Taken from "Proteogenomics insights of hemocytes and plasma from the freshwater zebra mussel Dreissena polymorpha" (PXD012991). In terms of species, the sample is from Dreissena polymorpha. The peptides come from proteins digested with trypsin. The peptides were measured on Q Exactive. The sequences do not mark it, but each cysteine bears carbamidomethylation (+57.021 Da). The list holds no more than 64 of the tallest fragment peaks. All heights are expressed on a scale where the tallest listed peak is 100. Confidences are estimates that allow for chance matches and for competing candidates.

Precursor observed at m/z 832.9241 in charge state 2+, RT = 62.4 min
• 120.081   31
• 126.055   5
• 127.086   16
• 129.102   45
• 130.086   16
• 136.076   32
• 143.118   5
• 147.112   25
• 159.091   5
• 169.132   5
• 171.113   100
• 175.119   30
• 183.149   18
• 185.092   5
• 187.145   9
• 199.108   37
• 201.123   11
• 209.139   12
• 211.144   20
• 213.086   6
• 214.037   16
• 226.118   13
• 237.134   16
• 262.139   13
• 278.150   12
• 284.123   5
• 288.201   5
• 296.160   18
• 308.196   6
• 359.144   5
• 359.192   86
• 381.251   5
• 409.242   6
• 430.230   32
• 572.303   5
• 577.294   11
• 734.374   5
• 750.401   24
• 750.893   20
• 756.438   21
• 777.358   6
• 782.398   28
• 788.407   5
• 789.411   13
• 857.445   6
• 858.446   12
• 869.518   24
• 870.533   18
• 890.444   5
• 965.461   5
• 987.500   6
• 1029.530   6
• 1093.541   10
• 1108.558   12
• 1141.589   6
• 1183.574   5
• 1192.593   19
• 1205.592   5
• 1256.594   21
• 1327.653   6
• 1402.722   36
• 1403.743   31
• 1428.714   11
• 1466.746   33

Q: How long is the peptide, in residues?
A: Number of residues: 14.

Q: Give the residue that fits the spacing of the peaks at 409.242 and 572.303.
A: Gap 163.061: tyrosine (Y), residue mass 163.063.

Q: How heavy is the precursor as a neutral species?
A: Mass (neutral) 1663.834 Da, computed as (m/z − 1.00728) × 2.

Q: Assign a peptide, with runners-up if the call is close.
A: TPPLYQM(ox)QIFAPDK
How sure: almost certain

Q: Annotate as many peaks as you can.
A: 120.081 [Imm-F]; 129.102 [y1-H2O]; 130.086 [y1-NH3]; 136.076 [Imm-Y]; 147.112 [y1]; 171.113 [a2]; 183.149 [internal PL-CO]; 185.092 [internal PD-CO]; 199.108 [b2]; 211.144 [internal PL]; 213.086 [internal PD]; 262.139 [y2]; 278.150 [b3-H2O]; 284.123 [internal APD]; 296.160 [b3]; 308.196 [internal PPL]; 359.192 [y3]; 381.251 [a4]; 409.242 [b4]; 430.230 [y4]; 572.303 [b5]; 577.294 [y5]; 750.401 [y13-CH4SO^2+]; 777.358 [internal PLYQM(ox)Q]; 782.398 [y13^2+]; 965.461 [y8]; 1029.530 [y9-CH4SO]; 1093.541 [y9]; 1192.593 [y10-CH4SO]; 1256.594 [y10]; 1466.746 [y12]